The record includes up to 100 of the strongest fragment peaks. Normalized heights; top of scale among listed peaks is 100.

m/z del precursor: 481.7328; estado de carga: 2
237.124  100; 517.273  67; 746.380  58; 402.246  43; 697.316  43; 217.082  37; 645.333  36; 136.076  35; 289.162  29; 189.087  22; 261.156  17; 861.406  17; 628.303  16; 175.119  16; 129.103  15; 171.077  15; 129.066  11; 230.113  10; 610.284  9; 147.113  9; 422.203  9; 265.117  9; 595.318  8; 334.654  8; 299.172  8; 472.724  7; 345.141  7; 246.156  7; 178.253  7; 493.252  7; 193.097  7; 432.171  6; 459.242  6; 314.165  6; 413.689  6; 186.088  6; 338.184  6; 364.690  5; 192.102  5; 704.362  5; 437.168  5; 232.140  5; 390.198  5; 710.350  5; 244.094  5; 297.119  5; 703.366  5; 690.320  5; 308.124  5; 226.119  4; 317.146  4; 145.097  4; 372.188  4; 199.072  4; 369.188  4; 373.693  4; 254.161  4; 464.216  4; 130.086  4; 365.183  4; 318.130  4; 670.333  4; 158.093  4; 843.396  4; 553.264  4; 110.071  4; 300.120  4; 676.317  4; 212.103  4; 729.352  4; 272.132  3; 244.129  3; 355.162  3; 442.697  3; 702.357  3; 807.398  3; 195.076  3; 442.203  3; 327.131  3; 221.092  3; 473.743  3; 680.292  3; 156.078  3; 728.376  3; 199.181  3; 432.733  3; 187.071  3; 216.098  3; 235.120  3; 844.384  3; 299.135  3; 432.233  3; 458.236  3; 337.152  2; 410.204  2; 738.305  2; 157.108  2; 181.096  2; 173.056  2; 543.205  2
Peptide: TDTQDLGGR, confident
Modified residues: none | Molecular formula: C37H63N13O17 | Calculated monoisotopic mass: 961.4465 Da | Backbone bonds with an ion: 8 of 8 | Observed mass: 961.451 Da | Order taken from the database: none
Annotated peaks:
| m/z | ion |
|---|---|
| 157.108 | y1-H2O |
| 158.093 | y1-NH3 |
| 175.119 | y1 |
| 189.087 | a2 |
| 199.072 | b2-H2O |
| 212.103 | internal TQ-H2O |
| 216.098 | internal QD-CO |
| 217.082 | b2 |
| 230.113 | internal TQ |
| 232.140 | y2 |
| 244.094 | internal QD |
| 289.162 | y3 |
| 300.120 | b3-H2O |
| 314.165 | y6-H2O^2 |
| 318.130 | b3 |
| 327.131 | internal DTQ-H2O |
| 345.141 | internal DTQ |
| 364.690 | y7-H2O^2 |
| 365.183 | y7-NH3^2 |
| 373.693 | y7^2 |
| 402.246 | y4 |
| 422.203 | y8-H2O^2 |
| 472.724 | precursor-H2O^2 |
| 517.273 | y5 |
| 543.205 | b5-H2O |
| 628.303 | y6-NH3 |
| 645.333 | y6 |
| 728.376 | y7-H2O |
| 729.352 | y7-NH3 |
| 746.380 | y7 |
| 843.396 | y8-H2O |
| 844.384 | y8-NH3 |
| 861.406 | y8 |
Likely interfering peptide: RPDGSYIR, 2+, precursor 482.25. Ions: b2 254.161, b3 369.188, y5 595.318, y6 710.350, y7 807.398

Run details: Origin (species): Moorella thermoacetica ATCC 39073. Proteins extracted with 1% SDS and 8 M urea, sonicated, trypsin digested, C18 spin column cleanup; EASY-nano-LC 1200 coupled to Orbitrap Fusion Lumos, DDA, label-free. Sample conditions: strain: ATCC 39073. The protein sample was treated with trypsin for digestion. Acquired on Orbitrap Fusion Lumos with HCD.